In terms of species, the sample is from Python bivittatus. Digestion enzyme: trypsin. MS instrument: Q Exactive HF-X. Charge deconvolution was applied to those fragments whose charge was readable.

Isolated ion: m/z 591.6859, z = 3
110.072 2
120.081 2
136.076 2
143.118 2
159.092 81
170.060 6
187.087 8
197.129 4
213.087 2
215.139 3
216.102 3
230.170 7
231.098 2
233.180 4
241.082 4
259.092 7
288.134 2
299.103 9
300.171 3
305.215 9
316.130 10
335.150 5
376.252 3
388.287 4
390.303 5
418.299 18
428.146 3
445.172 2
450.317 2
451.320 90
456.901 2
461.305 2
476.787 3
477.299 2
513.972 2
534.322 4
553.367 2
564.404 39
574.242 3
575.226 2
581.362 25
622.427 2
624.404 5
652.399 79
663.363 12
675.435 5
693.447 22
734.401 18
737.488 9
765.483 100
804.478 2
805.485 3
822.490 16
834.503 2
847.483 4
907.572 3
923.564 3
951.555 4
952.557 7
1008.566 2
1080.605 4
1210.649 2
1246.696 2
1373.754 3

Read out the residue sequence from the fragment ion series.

From precursor m/z 591.6859 and charge 3+, the neutral mass comes to 1772.036 Da.

y fragments, read from the C-terminus, starting with one water and one proton (19.018):
y1 451.320: +432.302 = K(+304.21)
y2 564.404: +113.084 = L/I
y3 693.447: +129.043 = E
y4 822.490: +129.043 = E
y5 1008.566: +186.076 = W
Last y -> MH+ (whole peptide): 764.48 = a gap (residues unknown)

In the b series, reading runs from the N-terminus and begins at a proton (1.007):
b1 418.299: +417.292 = L/I with the terminal +304.21
b2 581.362: +163.063 = Y
b3 652.399: +71.037 = A
b4 765.483: +113.084 = L/I
b5 951.555: +186.072 = W
b6 1080.605: +129.050 = E
From the last b ion to the whole peptide (MH+ - H2O): 674.43 = a gap (residues unknown)

The peptide comes out as [TMTpro]-LYALWEELK[TMTpro], calculated mass 1772.037 Da. Caveat: nothing in these steps tells L from I.

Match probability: 99%
Fragment ions:
765.48: b4
451.32: y1
159.09: immonium W
652.40: b3
564.40: y2
581.36: b2
693.45: y3
418.30: b1
822.49: y4
316.13: int. WE
737.49: a4
305.22: intact tag
259.09: int. EE
624.40: a3
390.30: a1
675.44: y3-H2O
951.56: b5
1080.61: b6
241.08: int. EE-H2O
300.17: int. LW
923.56: a5
804.48: y4-H2O
288.13: int. WE-CO
136.08: immonium Y
1008.57: y5
231.10: int. EE-CO
445.17: int. WEE
553.37: a2